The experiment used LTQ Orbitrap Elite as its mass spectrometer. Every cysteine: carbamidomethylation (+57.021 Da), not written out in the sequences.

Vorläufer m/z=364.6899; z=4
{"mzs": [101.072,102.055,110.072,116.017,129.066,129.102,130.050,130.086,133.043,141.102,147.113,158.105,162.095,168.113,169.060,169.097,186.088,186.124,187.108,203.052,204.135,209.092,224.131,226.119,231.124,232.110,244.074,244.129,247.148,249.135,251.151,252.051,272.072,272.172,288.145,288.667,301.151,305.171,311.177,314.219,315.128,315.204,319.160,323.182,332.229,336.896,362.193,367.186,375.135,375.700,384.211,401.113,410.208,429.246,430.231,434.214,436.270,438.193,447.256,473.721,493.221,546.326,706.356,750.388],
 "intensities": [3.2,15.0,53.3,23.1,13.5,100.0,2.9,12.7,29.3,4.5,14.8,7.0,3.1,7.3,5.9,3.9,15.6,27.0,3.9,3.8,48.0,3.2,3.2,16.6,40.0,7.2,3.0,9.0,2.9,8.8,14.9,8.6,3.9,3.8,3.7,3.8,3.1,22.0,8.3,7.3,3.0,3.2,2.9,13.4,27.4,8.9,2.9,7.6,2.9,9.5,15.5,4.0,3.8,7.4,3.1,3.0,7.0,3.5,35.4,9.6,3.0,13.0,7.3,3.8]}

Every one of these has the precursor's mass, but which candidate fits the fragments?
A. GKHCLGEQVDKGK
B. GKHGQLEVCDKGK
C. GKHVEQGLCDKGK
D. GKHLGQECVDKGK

Choose D, GKHLGQECVDKGK. How many b and y ions match? 9 for A, 12 for B, 8 for C and 15 for D.

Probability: 99%
Assignments: 101.072 (imm(Q)) | 102.055 (imm(E)) | 110.072 (imm(H)) | 129.102 (y1-18) | 130.086 (y1-17) | 133.043 (imm(C(cam))) | 147.113 (y1) | 158.105 (y3-17(2+)) | 162.095 (b3(2+)) | 168.113 (b2-18) | 169.097 (b2-17) | 186.088 (int GQ) | 186.124 (b2) | 187.108 (y2-17) | 204.135 (y2) | 224.131 (y4(2+)) | 244.129 (int DK) | 247.148 (b5(2+)) | 251.151 (int HL) | 301.151 (int DKG) | 305.171 (b3-18) | 311.177 (b6(2+)) | 314.219 (y3-18) | 315.128 (int GQE) | 315.204 (y3-17) | 323.182 (b3) | 332.229 (y3) | 367.186 (b7-17(2+)) | 375.135 (int CVD) | 375.700 (b7(2+)) | 429.246 (y4-18) | 430.231 (y4-17) | 436.270 (b4) | 447.256 (y4) | 473.721 (y8-17(2+)) | 546.326 (y5) | 706.356 (y6) | 750.388 (b7)